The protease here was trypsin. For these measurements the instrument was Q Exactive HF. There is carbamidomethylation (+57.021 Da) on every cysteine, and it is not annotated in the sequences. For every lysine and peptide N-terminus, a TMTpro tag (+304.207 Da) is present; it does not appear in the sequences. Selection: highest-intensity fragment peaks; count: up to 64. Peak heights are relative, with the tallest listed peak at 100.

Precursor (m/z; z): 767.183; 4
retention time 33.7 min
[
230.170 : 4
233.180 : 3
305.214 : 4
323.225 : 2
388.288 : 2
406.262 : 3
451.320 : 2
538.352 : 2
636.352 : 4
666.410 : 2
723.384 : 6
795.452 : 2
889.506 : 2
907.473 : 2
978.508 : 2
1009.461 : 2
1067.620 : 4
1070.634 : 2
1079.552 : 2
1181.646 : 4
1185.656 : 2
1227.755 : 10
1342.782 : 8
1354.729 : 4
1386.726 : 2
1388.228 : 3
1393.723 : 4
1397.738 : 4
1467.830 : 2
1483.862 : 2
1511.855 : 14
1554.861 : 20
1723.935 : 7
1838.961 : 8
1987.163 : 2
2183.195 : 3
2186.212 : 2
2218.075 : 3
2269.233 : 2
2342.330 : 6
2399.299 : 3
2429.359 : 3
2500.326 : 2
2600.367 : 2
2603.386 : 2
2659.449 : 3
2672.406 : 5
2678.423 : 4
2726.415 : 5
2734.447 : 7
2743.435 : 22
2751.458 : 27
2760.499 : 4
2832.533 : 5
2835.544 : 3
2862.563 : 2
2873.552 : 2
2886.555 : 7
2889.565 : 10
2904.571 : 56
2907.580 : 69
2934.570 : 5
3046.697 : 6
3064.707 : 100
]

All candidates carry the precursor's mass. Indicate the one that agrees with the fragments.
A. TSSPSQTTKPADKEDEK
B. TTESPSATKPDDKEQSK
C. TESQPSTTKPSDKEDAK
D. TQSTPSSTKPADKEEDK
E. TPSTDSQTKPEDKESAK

Answer: B

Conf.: 0.99
Labelled peaks: y1+ = 451.320, y2+ = 538.352, y3+ = 666.410, y4+ = 795.452, y5+ = 1227.755, y6+ = 1342.782, y8+ = 1554.861, y9+ = 1987.163, b1+ = 406.262, b3+ = 636.352, b4+ = 723.384, b6+ = 907.473, b7+ = 978.508, b8+ = 1079.552, b9+ = 1511.855, b11+ = 1723.935, b12+ = 1838.961, a9+ = 1483.862, cleaved tag = 305.214